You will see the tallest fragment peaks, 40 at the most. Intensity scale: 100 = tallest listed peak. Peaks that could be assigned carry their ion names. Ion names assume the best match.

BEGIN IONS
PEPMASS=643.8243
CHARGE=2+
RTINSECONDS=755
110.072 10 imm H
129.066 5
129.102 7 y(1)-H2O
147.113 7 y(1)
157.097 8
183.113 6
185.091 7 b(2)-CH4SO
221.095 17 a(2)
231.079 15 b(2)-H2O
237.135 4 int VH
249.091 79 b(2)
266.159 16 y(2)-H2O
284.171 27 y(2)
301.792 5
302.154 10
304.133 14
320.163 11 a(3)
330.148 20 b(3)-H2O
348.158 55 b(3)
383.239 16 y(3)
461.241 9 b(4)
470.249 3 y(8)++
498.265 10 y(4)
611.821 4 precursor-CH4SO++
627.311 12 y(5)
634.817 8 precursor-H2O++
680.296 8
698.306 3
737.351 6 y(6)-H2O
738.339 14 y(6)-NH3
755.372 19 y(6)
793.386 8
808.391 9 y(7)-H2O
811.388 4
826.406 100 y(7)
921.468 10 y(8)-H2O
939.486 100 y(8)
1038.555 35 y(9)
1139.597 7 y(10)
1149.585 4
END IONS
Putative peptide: M(+15.99)TVIAQEDVHK 0.99
Modifications: oxidation on M1
Intensity explained: 89%
Backbone bonds with an ion: 10 of 10
Protein: Alpha-galactosidase (SMACR_05810, A0A8S8ZLT1)
Residues: 463-473
Species: Sordaria macrospora
Observed mass: 1285.634 Da

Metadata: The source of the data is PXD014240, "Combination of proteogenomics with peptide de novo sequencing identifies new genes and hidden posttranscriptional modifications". The sample originates from Sordaria macrospora. Sample details: strain: R19027 (wild type); genotype: wild type; genome: PRJNA391581; material: mycelium; time: 7 days; medium: BMM liquid medium; method: trypsin digestion, pH 8. The protein sample was treated with trypsin for digestion.